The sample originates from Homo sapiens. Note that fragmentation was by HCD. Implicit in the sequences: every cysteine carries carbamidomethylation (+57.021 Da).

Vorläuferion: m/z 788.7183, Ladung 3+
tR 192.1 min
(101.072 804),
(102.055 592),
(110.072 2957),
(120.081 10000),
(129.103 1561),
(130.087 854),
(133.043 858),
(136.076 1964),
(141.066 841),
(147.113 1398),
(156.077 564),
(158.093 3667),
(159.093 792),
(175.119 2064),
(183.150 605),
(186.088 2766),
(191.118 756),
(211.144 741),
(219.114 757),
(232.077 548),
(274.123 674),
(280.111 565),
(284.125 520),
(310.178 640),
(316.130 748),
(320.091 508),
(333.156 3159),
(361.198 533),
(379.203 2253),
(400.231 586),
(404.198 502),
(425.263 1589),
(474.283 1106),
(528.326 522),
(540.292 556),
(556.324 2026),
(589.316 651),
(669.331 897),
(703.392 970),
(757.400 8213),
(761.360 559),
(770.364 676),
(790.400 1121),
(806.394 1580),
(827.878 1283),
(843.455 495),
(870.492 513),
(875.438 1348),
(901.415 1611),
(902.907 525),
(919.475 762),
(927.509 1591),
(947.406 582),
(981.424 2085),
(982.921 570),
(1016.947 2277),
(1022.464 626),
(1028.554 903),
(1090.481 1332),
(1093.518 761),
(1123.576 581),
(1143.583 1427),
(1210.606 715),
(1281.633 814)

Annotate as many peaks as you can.
- y1, 175.12
- y2, 361.20
- y3, 474.28
- y4, 589.32
- y6, 757.40
- y6++, 379.20
- y7, 870.49
- y8, 927.51
- y9, 1028.55
- y10, 1143.58
- b4, 400.23
- b6, 556.32
- b7, 703.39
- b9, 875.44
- b10, 1022.46
- b11, 1093.52
- y1-NH3, 158.09
- a6, 528.33
- IP-CO internal, 183.15
- IP internal, 211.14
- PAD internal, 284.13
- GDM[+15.9949] internal, 320.09
- immonium Q, 101.07
- immonium F, 120.08
- immonium W, 159.09

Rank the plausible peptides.
1. SRGVGVFGDM[+15.9949]AQDTGIPADIWR: firm

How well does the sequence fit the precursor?
From the calculated m/z, 788.7182, an error of +0.1 ppm follows.

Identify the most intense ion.
The peak at m/z 120.081 is the ion immonium F, which here means the immonium ion of phenylalanine.

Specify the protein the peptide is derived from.
Methionine--tRNA ligase, cytoplasmic (MARS1, P56192), residues 597 to 618.